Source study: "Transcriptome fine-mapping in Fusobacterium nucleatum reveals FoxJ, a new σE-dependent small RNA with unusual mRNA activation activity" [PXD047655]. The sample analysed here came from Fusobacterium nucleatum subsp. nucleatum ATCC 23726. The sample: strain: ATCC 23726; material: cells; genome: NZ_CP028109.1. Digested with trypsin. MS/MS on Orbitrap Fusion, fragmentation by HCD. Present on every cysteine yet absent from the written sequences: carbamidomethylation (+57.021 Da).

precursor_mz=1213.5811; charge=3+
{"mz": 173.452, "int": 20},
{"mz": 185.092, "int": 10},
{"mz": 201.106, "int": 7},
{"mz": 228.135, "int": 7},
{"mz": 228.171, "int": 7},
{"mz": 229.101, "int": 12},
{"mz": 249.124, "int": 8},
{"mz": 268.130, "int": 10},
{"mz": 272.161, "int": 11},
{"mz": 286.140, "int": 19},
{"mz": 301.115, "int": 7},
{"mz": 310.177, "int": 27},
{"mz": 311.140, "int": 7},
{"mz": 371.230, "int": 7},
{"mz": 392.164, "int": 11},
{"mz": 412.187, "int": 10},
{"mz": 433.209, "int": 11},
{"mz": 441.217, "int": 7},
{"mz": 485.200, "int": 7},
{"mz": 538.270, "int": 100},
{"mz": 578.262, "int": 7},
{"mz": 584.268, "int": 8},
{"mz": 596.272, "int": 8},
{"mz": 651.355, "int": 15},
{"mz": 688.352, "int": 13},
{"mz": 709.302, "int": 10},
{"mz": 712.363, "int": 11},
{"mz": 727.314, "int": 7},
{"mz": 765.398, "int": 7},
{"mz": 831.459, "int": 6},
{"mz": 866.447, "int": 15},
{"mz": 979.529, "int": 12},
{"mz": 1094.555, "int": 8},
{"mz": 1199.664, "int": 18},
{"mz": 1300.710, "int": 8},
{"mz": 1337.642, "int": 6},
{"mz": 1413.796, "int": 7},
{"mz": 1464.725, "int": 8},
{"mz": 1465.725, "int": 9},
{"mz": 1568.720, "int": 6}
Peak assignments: 310.18 y2; 441.22 y3; 538.27 y4; 651.36 y5; 765.40 y6; 866.45 y7; 979.53 y8; 1094.56 y9; 1337.64 y11; 1568.72 y13; 185.09 b2-H2O; 286.14 b3-H2O; 433.21 b4-H2O; 596.27 b5-H2O; 727.31 b6-H2O; 201.11 int(PM-CO); 228.14 int(QV); 228.17 int(VK); 229.10 int(PM); 249.12 int(TF); 272.16 int(ITG); 311.14 int(FY); 371.23 int(TGIV); 392.16 int(PMY); 412.19 int(TFY); 485.20 int(PDSGQ); 584.27 int(PDSGQV)
Candidate: TTTFYMITGIVKPDSGQVMCADQDITNLPMYK (fairly high, 90%)
Modifications: only the fixed ones
Molecular formula: C159H252N38O51S4
Theoretical neutral mass: 3637.7177 Da
Share of listed intensity explained: 73%
Bond coverage: 10 of 31
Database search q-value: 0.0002
Protein: ABC transporter, ATP-binding protein (HMPREF0397_0631, D5RBP6)
Protein positions: 43-74
Organism: Fusobacterium nucleatum
Neutral mass: 3637.721 Da